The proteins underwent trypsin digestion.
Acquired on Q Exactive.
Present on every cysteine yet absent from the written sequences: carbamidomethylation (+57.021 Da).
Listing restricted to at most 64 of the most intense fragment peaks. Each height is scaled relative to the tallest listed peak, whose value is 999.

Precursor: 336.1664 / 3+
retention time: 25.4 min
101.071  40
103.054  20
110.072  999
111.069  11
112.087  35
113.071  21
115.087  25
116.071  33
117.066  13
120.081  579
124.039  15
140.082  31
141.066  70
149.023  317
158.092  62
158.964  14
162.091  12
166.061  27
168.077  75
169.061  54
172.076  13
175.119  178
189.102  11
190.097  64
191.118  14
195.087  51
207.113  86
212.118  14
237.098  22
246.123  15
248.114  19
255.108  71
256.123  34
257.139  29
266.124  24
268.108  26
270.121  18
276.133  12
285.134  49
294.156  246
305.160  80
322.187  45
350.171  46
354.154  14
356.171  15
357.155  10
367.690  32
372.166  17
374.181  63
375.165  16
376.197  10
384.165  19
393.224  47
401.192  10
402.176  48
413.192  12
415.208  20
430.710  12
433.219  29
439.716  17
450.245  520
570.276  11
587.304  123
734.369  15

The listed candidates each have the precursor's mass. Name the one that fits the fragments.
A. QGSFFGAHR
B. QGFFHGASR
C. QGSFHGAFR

C - QGSFHGAFR.

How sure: 99%
Fragment assignments:
- 110.072: imm. H
- 120.081: imm. F
- 450.245: y4
- 294.156: y5++
- 175.119: y1
- 587.304: y5
- 305.160: y2-NH3
- 168.077: b2-H2O
- 255.108: b3-H2O
- 158.092: a2
- 169.061: b2-NH3
- 195.087: int HG
- 285.134: int FH
- 402.176: b4-H2O
- 393.224: y3
- 322.187: y2
- 101.071: a1
- 112.087: imm. R-NH3
- 367.690: y6++
- 433.219: y4-NH3
- 257.139: int FH-CO
- 266.124: int HGA
- 270.121: b5-H2O++
- 439.716: y8++
- 372.166: int SFH
- 734.369: y6
- 354.154: int SFH-H2O
- 413.192: int FHGA
- 430.710: y8-H2O++
- 276.133: int GAF
- 570.276: y5-NH3
- 376.197: y3-NH3